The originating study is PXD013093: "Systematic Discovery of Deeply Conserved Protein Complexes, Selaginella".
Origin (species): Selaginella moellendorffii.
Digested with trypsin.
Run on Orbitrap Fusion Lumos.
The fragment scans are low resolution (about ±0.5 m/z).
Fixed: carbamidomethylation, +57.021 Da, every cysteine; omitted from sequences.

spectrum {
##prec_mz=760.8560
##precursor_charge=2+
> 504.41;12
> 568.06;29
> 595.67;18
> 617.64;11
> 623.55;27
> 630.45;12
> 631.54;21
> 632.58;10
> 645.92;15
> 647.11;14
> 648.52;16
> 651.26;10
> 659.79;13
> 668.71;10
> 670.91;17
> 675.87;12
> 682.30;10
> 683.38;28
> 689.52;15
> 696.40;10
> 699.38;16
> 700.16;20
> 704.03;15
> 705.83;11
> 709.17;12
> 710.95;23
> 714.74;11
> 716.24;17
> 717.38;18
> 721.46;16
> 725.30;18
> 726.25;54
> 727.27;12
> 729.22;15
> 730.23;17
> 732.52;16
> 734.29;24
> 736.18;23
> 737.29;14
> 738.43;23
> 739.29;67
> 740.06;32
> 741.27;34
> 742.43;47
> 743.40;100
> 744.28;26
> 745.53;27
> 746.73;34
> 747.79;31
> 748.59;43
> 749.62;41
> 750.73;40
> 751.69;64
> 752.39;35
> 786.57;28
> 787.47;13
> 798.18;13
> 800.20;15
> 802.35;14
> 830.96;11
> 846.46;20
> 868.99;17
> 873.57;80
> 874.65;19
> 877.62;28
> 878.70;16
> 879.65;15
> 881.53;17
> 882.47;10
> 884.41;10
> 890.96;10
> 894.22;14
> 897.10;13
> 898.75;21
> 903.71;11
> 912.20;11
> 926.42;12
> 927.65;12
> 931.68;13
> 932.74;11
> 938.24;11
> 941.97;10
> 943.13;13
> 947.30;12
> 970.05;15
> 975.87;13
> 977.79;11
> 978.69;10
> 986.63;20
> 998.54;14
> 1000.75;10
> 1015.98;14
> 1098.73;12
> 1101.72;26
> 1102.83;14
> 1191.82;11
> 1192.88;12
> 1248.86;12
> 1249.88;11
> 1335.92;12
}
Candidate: ANSFDLSYEAFTR
Probability: 0.99
Modified residues: none | Formula: C68H97N17O23 | Monoisotopic mass: 1519.6943 Da | Cleavages seen: 8 of 12 | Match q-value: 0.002 | Neutral mass: 1519.697 Da | Termini: one end was not made by the enzyme | Residues whose order the peaks leave open: A1-N2, E9-A10, F11-R13
Fragment matches: 623.55: y5 | 630.45: b6-H2O | 648.52: b6 | 751.69: parent-H2O^2 | 786.57: y6 | 787.47: y6 iso1 | 873.57: y7 | 874.65: y7 iso1 | 881.53: b8-NH3 | 882.47: b8-NH3 iso1 | 986.63: y8 | 1098.73: b10 | 1101.72: y9 | 1102.83: y9 iso1 | 1248.86: y10 | 1249.88: y10 iso1 | 1335.92: y11